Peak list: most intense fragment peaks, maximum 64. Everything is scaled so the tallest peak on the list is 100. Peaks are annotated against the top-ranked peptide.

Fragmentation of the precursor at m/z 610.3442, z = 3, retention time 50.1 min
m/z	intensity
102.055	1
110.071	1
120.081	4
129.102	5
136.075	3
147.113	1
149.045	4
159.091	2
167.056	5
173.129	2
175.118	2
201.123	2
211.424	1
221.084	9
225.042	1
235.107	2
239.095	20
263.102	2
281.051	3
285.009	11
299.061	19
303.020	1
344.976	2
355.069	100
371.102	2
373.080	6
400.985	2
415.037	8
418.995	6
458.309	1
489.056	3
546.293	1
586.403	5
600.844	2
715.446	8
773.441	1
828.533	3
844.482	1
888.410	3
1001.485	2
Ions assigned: 102.055: E immonium, 129.102: y(1)-H2O, 147.113: y(1), 159.091: W immonium, 173.129: a(2), 201.123: b(2), 586.403: y(5), 715.446: y(6), 828.533: y(7), 888.410: b(7), 1001.485: b(8)
Peptide: VTKEEWDIIEGLIRK, probability 90%
Modifications: none
Precursor error: +0.7 ppm
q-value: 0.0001
Protein match: 2,4-dienoyl-CoA reductase [(3E)-enoyl-CoA-producing], mitochondrial (Decr1, Q9CQ62)
Observed mass: 1828.011 Da

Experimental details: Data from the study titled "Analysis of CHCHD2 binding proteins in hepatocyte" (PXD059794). The sample was taken from Mus musculus. Sample conditions: material: primary hepatocytes; genotype: overexpression of human CHCHD2 (adenovirus); extract: co-immunoprecipitation eluate. Proteins were subjected to digestion with trypsin. The data come from Q Exactive HF.